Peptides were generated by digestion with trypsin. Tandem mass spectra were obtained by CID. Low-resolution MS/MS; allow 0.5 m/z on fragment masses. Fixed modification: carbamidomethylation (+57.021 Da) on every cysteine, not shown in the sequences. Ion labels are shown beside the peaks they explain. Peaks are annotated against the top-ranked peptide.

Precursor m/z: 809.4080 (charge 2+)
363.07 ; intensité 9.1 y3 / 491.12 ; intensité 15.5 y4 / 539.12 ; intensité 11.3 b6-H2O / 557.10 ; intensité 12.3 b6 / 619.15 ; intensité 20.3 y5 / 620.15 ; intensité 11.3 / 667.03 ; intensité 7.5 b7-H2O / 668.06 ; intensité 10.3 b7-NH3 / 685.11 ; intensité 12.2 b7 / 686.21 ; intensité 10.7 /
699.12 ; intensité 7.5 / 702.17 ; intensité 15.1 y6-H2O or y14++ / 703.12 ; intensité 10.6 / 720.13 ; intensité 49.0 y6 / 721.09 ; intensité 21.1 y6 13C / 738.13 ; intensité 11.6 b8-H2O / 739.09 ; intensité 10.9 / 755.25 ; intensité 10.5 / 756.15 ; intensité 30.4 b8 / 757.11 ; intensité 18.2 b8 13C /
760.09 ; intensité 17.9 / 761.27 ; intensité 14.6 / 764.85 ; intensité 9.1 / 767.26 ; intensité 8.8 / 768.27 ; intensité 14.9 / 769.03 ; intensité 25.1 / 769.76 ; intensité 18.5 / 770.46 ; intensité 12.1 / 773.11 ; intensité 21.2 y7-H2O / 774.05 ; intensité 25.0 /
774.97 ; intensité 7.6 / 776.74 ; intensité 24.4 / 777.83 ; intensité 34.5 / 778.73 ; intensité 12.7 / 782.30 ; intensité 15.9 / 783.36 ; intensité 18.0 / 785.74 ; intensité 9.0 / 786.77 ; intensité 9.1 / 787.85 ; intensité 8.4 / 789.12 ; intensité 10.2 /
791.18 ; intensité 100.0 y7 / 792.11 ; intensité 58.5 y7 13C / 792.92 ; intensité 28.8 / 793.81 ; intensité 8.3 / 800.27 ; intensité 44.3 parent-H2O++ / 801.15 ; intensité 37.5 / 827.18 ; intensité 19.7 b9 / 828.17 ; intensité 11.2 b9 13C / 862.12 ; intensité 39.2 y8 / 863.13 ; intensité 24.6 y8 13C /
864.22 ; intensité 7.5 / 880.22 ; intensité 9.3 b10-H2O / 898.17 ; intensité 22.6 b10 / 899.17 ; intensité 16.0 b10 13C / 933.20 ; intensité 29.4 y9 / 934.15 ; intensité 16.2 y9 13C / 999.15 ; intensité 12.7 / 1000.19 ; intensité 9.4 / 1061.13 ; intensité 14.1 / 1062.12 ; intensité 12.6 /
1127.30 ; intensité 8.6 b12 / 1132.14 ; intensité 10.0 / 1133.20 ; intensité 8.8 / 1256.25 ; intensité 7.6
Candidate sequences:
* TLAEAAQAAATQQTDK (99%)
Calculated monoisotopic mass: 1616.8006 Da
Mass error: +0.5 ppm
Matched intensity: 56%
Precursor neutral mass: 1616.801 Da
Order not fixed by the main ion series: T1-A6, T14-K16